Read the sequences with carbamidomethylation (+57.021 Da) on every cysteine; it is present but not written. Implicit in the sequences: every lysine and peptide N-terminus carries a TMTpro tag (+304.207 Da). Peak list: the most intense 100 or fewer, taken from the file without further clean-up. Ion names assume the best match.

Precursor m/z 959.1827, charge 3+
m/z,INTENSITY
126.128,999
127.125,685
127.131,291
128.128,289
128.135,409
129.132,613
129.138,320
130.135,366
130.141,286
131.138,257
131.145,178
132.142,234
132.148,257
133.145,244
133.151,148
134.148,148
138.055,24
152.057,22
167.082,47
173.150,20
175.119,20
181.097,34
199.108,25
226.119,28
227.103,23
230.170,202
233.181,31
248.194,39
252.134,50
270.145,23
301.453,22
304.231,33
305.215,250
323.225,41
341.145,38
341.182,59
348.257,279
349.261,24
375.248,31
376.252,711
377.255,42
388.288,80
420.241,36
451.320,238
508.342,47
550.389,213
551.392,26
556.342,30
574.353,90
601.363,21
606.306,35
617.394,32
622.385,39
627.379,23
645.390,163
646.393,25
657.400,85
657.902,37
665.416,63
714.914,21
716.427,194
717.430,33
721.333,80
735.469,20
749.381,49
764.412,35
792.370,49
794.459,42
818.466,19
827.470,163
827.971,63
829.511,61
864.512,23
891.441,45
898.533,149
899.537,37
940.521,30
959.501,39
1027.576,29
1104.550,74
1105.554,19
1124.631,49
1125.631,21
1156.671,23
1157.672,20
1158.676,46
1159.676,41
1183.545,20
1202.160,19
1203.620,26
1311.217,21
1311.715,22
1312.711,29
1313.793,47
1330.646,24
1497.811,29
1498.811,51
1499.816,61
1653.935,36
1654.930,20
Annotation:
451.320,y1
550.389,y2
665.416,y3
794.459,y4
1313.793,y6
657.400,y6++
714.914,y7++
1653.935,y9
827.470,y9++
940.521,y11++
376.252,b1
574.353,b3
645.390,b4
716.427,b5
829.511,b6
818.466,y9-H2O++
556.342,b3-H2O
627.379,b4-H2O
898.533,b7-H3PO4
1124.631,b9-H3PO4
348.257,a1
617.394,a4
181.097,int(PT-H2O)
199.108,int(PT)
226.119,int(PQ)
227.103,int(PE)
252.134,int(PTA-H2O)
270.145,int(PTA)
341.145,int(PQD)
341.182,int(PTAA)
764.412,int(DSKE)
305.215,cleaved tag
126.128,reporter ion
127.125,reporter ion
127.131,reporter ion
128.128,reporter ion
128.135,reporter ion
129.132,reporter ion
129.138,reporter ion
130.135,reporter ion
130.141,reporter ion
131.138,reporter ion
131.145,reporter ion
132.142,reporter ion
132.148,reporter ion
133.145,reporter ion
133.151,reporter ion
134.148,reporter ion
349.261,a1 M+1
377.255,b1 M+1
551.392,y2 M+1
646.393,b4 M+1
657.902,y6++ M+1
717.430,b5 M+1
827.971,y9++ M+1
899.537,b7-H3PO4 M+1
1125.631,b9-H3PO4 M+1
1654.930,y9 M+1
Best candidate: APTAALS(+79.97)PEPQDSKEDVK
Confidence: confident, 99%
Modifications: phosphorylation on S7; Elemental formula: C104[13C]21H207N24[15N]6O43P; Theoretical neutral mass: 2874.5198 Da; Error: +2.3 ppm; Explained intensity: 85%; Bonds covered: 13 of 17; Measured neutral mass: 2874.526 Da; Stretches of unproven order: P2-T3, P8-E9, P10-Q11, S13-K14

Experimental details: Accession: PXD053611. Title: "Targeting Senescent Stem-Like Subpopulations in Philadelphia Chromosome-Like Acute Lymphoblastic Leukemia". The sample was sourced from Mus musculus. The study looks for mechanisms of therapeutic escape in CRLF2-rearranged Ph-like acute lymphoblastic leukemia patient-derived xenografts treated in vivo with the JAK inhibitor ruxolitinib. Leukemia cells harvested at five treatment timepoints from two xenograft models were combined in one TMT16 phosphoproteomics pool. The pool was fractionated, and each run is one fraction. Peptides were produced with trypsin as the protease. The fragmentation method was HCD, and the measurements were made on Q Exactive HF.